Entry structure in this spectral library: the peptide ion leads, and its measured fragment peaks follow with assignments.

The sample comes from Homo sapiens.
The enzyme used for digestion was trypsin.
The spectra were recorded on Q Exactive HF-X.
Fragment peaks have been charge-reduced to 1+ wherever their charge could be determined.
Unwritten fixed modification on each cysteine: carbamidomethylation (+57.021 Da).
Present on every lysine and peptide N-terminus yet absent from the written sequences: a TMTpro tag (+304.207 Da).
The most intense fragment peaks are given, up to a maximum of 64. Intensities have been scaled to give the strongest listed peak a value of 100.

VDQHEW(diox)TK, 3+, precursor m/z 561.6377
110.072 <100> imm(H)
120.081 <2>
136.076 <2>
156.077 <3>
158.092 <2>
174.055 <3>
175.119 <8>
202.050 <2>
210.146 <2>
220.119 <3>
221.103 <7>
230.170 <13>
232.177 <3>
233.180 <6>
239.114 <3> int. HE-CO
248.114 <4>
249.098 <10> int. HE-H2O
266.125 <3> int. QH
267.109 <6> int. HE
305.214 <15> intact tag
323.225 <13>
359.214 <3>
376.288 <5> a1
378.141 <3>
378.720 <3>
379.221 <3>
381.152 <2> int. DQH
388.289 <6>
395.168 <3> int. QHE
404.283 <9> b1
418.299 <2>
433.274 <9>
442.274 <2>
451.320 <24> y1
452.284 <4>
519.311 <42> b2
523.357 <3>
534.322 <7>
536.337 <7>
551.351 <5>
552.369 <15> y2
574.298 <3>
574.792 <2>
580.363 <5>
596.211 <2>
619.375 <9> a3
647.370 <45> b3
691.411 <3>
717.422 <2>
753.412 <9> y3-NH3
756.347 <2>
756.434 <2> a4
770.438 <5> y3
771.441 <7>
784.427 <10> b4
882.475 <2>
899.480 <5> y4
900.483 <6>
904.523 <3>
913.470 <5> b5
967.561 <8>
1036.540 <6> y5
1131.540 <3> b6
1526.778 <6>
Chance of being right: 90%

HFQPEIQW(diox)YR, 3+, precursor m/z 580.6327
110.072 <36> imm(H)
112.087 <3> imm(R-NH3)
116.071 <3>
120.081 <100> imm(F)
136.076 <10> imm(Y)
158.093 <7> y1-NH3
165.102 <8>
175.119 <24> y1
183.149 <3>
197.129 <3>
199.108 <11> int. PE-CO
207.643 <26>
209.664 <4>
221.640 <17> b1^2+
227.103 <23> int. PE
230.171 <11>
233.180 <4>
242.150 <5> int. IQ
248.194 <4>
281.177 <3>
305.214 <22> intact tag
312.098 <3>
321.156 <6> y2-NH3
323.225 <18>
329.124 <4>
330.108 <3>
338.134 <3>
338.182 <23> y2
340.187 <7> int. PEI
346.119 <3>
348.256 <3>
376.251 <12>
388.252 <3>
388.288 <3>
393.188 <3>
404.283 <3>
414.279 <28> a1
434.257 <3>
442.274 <82> b1
451.321 <8>
452.249 <4>
468.246 <5> int. QPEI
530.327 <11>
534.357 <6>
552.346 <4>
556.252 <4> y3
561.348 <12> a2
578.327 <3>
589.342 <24> b2
601.400 <3>
606.369 <17>
629.396 <3>
648.390 <3>
666.300 <3> y4-H2O
684.310 <12> y4
689.406 <6> a3
717.401 <20> b3
719.427 <8>
797.395 <19> y5
908.425 <5> y6-H2O
926.435 <11> y6
1006.468 <3> y7-NH3
1023.490 <41> y7
1134.523 <7> y8-NH3
Chance of being right: 90%

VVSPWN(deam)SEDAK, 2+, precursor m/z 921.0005
110.072 <5>
159.092 <3> imm(W)
173.150 <3>
175.119 <8>
179.170 <2>
230.170 <23>
232.177 <5>
233.180 <9>
256.144 <4> int. PW-CO
284.140 <4> int. PW
288.203 <3>
304.230 <3>
305.214 <29> intact tag
323.225 <3>
376.288 <39> a1
388.288 <4>
399.166 <3> int. PWN(deam)
403.280 <3>
404.283 <100> b1
416.262 <17>
451.321 <25> y1
475.357 <6> a2
486.199 <3> int. SPWN(deam)
503.352 <52> b2
517.368 <8>
522.358 <43> y2
531.289 <4>
562.390 <6> a3
572.374 <6> b3-H2O
588.406 <7>
590.384 <51> b3
637.385 <12> y3
696.334 <5>
730.269 <5> int. PWN(deam)SED
766.428 <8> y4
807.348 <3>
813.364 <3>
816.518 <8>
835.449 <3> y5-H2O
845.522 <9> a5
853.460 <50> y5
873.517 <10> b5
951.461 <3> y6-NH3
953.576 <4>
968.487 <38> y6
988.544 <22> b6
1024.518 <36>
1090.479 <4>
1096.498 <7>
1139.543 <5>
1154.567 <7> y7
1182.529 <3>
1233.609 <3> y8-H2O
1251.620 <36> y8
1319.644 <10> b9
1323.664 <5>
1338.651 <13> y9
1436.738 <10>
1438.731 <3>
1661.860 <6>
1665.873 <8>
1679.880 <32>
1684.892 <36>
1822.998 <3>
Chance of being right: 99%